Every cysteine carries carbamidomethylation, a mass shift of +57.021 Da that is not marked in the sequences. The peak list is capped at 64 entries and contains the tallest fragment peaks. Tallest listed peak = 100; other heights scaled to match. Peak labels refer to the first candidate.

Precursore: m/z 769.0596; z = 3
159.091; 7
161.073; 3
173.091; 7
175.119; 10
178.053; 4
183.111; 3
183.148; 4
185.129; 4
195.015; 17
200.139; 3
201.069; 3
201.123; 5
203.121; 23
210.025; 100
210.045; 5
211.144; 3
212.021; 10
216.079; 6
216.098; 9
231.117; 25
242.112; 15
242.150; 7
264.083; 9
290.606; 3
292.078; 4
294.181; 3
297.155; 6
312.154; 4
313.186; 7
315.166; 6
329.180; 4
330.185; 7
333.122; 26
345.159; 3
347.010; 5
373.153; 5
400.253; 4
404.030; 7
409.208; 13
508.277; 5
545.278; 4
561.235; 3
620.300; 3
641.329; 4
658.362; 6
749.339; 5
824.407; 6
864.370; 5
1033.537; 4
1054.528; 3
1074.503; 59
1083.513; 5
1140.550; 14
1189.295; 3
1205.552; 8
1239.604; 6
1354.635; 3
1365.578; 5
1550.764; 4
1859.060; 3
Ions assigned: b2 = 231.12, a2 = 203.12, y10 = 1140.55, int(PPVD) = 409.21, y1 = 175.12, b3 = 330.19, y11 = 1239.60, int(VTN-H2O) = 297.16, int(VTN) = 315.17, y15^2 = 824.41, b6 = 658.36, int(PPVDV) = 508.28, y9 = 1083.51, b6-NH3 = 641.33, int(PVD) = 312.15, b5 = 545.28, int(TNI) = 329.18, y14 = 1550.76, y12 = 1354.64, y11^2 = 620.30, int(PPV) = 294.18
Shortlist:
1. MVVTNIPPVDVGPETHAEMIR: 0.99
Modifications: none
Formula: C100H165N27O31S2
Calculated monoisotopic mass: 2304.1606 Da
Precursor mass error: -1.6 ppm
Intensity explained: 29%
Cleavages seen: 10 of 20
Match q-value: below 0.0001
Taxon: Leishmania tarentolae
Measured neutral mass: 2304.157 Da
Stretches of unproven order: M1-V2, T4-N5, P8-V9, P13-I20
Further peaks fit a co-eluting peptide: TACMPLDEWCVR/2 at m/z 769.33, with b2 = 173.09, b3 = 333.12, y5 = 749.34, y6 = 864.37, y8 = 1074.50, y9 = 1205.55, y10 = 1365.58

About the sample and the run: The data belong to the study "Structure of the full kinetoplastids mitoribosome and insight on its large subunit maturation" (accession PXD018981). The study's record names Leishmania tarentolae and Trypanosoma cruzi cruzi. The digest was prepared with trypsin. Mass spectrometer: Q Exactive. Fragmentation method: HCD.